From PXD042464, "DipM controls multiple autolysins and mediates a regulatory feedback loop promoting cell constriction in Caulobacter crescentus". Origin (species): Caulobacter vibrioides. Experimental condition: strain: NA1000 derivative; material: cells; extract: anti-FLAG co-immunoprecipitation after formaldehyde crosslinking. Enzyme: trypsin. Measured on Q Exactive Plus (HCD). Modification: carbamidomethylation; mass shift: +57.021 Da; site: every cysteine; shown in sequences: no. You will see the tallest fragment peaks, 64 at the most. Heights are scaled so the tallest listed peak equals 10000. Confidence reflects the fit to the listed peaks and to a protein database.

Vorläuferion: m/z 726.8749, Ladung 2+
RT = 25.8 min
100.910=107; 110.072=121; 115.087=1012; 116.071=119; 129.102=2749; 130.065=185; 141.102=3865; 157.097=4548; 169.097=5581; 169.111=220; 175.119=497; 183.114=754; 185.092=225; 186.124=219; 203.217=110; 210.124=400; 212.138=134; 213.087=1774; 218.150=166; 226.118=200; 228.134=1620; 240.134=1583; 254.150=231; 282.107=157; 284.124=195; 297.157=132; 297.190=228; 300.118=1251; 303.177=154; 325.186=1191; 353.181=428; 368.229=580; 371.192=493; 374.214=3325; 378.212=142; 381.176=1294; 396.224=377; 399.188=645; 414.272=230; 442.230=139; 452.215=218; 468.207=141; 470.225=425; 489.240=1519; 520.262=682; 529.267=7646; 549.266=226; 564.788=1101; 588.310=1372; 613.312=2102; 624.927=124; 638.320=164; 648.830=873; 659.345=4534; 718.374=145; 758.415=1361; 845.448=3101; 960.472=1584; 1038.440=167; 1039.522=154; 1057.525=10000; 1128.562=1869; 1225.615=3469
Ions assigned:
a2+	129.102
internal-AP-CO	141.102
b2+	157.097
internal-AP	169.097
y1+	175.119
internal-PD-CO	185.092
b3-H2O+	210.124
internal-PD	213.087
b3+	228.134
internal-APA	240.134
internal-PDS-H2O	282.107
internal-APD	284.124
a4+	297.190
internal-PDS	300.118
y3+	303.177
b4+	325.186
a5+	368.229
y4+	374.214
b5-H2O+	378.212
internal-PAPD	381.176
b5+	396.224
internal-PDSV	399.188
internal-PAPDS	468.207
internal-PDSVA	470.225
y5+	489.240
y11-H2O++	520.262
y11++	529.267
y12++	564.788
y6+	588.310
y13++	613.312
y14++	648.830
y7+	659.345
y8+	758.415
y9+	845.448
y10+	960.472
y11-H2O+	1039.522
y11+	1057.525
y12+	1128.562
y13+	1225.615
Ranking:
* GVAPAPDSVAVDAGAR 99%
Modifications: none | Elemental formula: C61H101N19O22 | Share of listed intensity explained: 92% | Bonds covered: 13 of 15 | From protein: TIGR02301 family protein (CCNA_03486, A0A0H3CF25) | Position in protein: 127-142 | Neutral mass: 1451.735 Da